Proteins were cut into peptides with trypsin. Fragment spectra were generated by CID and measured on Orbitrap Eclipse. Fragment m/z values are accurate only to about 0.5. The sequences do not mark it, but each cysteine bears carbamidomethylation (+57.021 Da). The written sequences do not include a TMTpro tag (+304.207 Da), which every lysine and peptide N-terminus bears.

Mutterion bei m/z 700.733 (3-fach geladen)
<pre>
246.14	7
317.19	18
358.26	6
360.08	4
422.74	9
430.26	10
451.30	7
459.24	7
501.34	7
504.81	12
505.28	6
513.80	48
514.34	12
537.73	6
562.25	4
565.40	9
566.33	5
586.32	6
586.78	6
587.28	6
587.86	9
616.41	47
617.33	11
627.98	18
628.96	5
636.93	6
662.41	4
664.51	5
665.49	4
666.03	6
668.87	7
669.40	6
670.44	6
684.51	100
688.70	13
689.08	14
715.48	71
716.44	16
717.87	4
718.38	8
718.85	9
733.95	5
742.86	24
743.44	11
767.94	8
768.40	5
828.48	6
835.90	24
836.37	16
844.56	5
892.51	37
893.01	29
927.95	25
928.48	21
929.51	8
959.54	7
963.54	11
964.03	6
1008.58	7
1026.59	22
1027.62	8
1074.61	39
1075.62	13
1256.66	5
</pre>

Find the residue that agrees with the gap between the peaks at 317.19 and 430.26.
The gap amounts to 113.07; the matching residue is leucine or isoleucine (L/I) at residue mass 113.08.

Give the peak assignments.
mz,ion
246.14,y2
317.19,y3
422.74,b5++
430.26,y4
501.34,y5
504.81,y10-H2O++
513.80,y10++
586.32,b8++
616.41,b3 or y6
627.98,b9-H2O++
636.93,b9++
684.51,b10-H2O++ or y13-H2O++
715.48,b4 or y7
742.86,y14++ or b11++
828.48,y8
835.90,b13++
844.56,b5
892.51,b14++
927.95,b15++
959.54,b6
963.54,b16++
1008.58,y10-H2O
1026.59,y10
1027.62,y10 M+1
1074.61,b7
1075.62,b7 M+1
1256.66,y12

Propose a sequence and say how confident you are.
VLVVEDDPTIVDAIAAR
Chance of being right: 99%